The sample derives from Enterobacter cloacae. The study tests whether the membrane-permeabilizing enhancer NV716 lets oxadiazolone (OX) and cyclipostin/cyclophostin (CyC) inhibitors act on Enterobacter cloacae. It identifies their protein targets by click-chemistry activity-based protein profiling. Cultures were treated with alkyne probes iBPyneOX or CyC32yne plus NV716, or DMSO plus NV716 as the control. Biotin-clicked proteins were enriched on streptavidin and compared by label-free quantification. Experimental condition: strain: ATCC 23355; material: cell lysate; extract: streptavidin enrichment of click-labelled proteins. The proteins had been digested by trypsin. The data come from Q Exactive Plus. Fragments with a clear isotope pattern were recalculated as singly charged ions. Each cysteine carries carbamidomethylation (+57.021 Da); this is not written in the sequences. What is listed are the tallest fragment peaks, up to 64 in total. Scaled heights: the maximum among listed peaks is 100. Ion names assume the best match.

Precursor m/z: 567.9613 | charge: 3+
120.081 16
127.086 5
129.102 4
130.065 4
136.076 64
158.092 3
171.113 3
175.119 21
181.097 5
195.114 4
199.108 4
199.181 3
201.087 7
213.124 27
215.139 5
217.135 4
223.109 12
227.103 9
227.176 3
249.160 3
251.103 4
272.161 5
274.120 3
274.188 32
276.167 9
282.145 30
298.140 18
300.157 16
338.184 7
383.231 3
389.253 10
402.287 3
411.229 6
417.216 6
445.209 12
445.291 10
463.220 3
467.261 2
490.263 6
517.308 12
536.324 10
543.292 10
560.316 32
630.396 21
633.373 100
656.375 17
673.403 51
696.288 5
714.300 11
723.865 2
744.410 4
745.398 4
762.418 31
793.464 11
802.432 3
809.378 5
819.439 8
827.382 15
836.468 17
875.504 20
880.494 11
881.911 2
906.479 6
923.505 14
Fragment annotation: 175.119 y1 +R, 276.167 y2 +T, 389.253 y3 +L, 536.324 y4 +F, 633.373 y5 +P, 762.418 y6 +E, 875.504 y7 +I, 714.300 b7, 827.382 b8 +L, 158.092 y1-NH3, 744.410 y6-H2O, 745.398 y6-NH3, 696.288 b7-H2O, 809.378 b8-H2O, 298.140 internal AEP, 411.229 internal PEAL, 120.081 F immonium
Candidate peptides:
  ESAEPEALIEPFLTR | 99%
Elemental formula: C76H120N18O26; Error: -0.0 ppm; Taxon: Enterobacter cloacae; Observed mass: 1700.862 Da; Stretches of unproven order: E1-A7